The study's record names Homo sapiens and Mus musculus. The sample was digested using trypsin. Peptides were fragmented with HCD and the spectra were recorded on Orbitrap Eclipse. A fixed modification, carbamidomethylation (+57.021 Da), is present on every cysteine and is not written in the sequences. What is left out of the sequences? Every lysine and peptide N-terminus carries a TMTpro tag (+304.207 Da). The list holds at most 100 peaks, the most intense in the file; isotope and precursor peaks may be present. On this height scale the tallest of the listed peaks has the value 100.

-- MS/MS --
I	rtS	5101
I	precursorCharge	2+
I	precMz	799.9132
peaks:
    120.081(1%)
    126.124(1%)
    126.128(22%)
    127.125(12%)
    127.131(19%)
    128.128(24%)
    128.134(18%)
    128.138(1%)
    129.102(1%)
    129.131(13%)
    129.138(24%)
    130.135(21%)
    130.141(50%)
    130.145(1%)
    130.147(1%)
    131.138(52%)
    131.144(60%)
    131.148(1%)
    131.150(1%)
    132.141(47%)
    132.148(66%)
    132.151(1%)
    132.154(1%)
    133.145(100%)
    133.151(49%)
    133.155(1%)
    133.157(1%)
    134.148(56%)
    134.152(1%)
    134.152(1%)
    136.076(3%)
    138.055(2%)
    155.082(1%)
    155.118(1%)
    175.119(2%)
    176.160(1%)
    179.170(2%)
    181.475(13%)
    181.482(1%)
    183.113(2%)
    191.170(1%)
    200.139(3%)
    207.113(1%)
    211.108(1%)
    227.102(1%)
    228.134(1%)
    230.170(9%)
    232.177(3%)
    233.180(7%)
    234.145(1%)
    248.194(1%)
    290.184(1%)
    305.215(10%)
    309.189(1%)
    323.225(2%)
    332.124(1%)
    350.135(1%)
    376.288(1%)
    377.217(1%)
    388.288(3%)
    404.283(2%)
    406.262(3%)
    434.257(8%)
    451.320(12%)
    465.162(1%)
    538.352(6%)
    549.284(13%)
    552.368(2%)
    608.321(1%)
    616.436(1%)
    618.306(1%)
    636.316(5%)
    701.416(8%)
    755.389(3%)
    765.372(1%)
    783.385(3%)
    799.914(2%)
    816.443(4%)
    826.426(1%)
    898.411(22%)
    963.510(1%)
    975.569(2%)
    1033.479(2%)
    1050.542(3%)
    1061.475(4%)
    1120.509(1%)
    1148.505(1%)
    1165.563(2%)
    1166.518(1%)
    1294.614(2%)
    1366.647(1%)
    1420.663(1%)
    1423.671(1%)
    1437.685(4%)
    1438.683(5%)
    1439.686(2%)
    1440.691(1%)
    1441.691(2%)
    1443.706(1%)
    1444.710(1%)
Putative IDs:
#1 EDSFDYSK | 99%
Molecular formula: C59[13C]14H109N11[15N]4O24 | Monoisotopic mass: 1597.8121 Da | Error: -0.2 ppm | Order taken from the database: none
What each peak is: F immonium (120.08); tag reporter (126.12); tag reporter (126.13); tag reporter (127.13); tag reporter (127.13); tag reporter (128.13); tag reporter (128.13); tag reporter (128.14); tag reporter (129.13); tag reporter (129.14); tag reporter (130.14); tag reporter (130.14); tag reporter (130.15); tag reporter (130.15); tag reporter (131.14); tag reporter (131.14); tag reporter (131.15); tag reporter (131.15); tag reporter (132.14); tag reporter (132.15); tag reporter (132.15); tag reporter (132.15); tag reporter (133.15); tag reporter (133.15); tag reporter (133.16); tag reporter (133.16); tag reporter (134.15); tag reporter (134.15); tag reporter (134.15); Y immonium (136.08); whole tag (305.22); internal-DSF-H2O (332.12); internal-DSF (350.14); a1 (406.26); b1 (434.26); y1 (451.32); internal-DSFD (465.16); y2 (538.35); b2 (549.28); a3 (608.32); b3-H2O (618.31); b3 (636.32); y3 (701.42); a4 (755.39); b4-H2O (765.37); b4 (783.39); precursor++ (799.91); y4 (816.44); b5 (898.41); y5 (963.51); a6 (1033.48); y6 (1050.54); b6 (1061.48); a7 (1120.51); b7 (1148.51); y7 (1165.56)